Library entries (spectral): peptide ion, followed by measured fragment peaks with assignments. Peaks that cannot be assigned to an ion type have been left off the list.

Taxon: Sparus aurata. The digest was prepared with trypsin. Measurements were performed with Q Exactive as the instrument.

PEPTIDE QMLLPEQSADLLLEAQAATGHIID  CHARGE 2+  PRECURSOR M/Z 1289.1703
2092.0488 / 52 <y20>; 1579.8175 / 11 <y15>; 1464.8029 / 12 <y14>; 1351.7102 / 12 <y13>; 1238.6382 / 24 <y12>
1125.5464 / 21 <y11>; 996.5079 / 21 <y10>; 925.4682 / 9 <y9>; 797.4146 / 8 <y8>; 726.3751 / 10 <y7>
655.3395 / 9 <y6>; 628.2521 / 24 <internal PEQSAD>; 486.2721 / 11 <b4>; 468.2648 / 20 <b4-H2O>; 442.1912 / 11 <internal PEQS>
373.1885 / 100 <b3>; 356.1621 / 24 <b3-NH3>; 355.1765 / 22 <b3-H2O>; 355.1595 / 24 <internal PEQ>; 260.1050 / 48 <b2>
232.1102 / 10 <a2>; 227.1014 / 14 <internal PE>
P(correct): 99%

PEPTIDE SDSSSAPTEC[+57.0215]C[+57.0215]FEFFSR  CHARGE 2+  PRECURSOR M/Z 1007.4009
1637.6577 / 5 <y13>; 1550.6306 / 9 <y12>; 1479.5950 / 100 <y11>; 1462.5812 / 5 <y11-NH3>; 1461.5825 / 3 <y11-H2O>
1382.5480 / 9 <y10>; 1281.4952 / 11 <y9>; 1152.4542 / 17 <y8>; 992.4238 / 7 <y7>; 832.3942 / 5 <y6>
775.8187 / 4 <y12++>; 740.3008 / 21 <y11++>; 685.3279 / 8 <y5>; 556.2861 / 13 <y4>; 535.1973 / 4 <b6>
517.1872 / 6 <b6-H2O>; 409.2167 / 8 <y3>; 359.1182 / 4 <b4-H2O>; 328.1490 / 4 <internal PTE>; 290.0967 / 10 <b3>
272.0859 / 8 <b3-H2O>; 262.1497 / 6 <y2>; 203.0651 / 10 <b2>; 175.1182 / 7 <y1>; 175.0701 / 4 <a2>
P(correct): 99%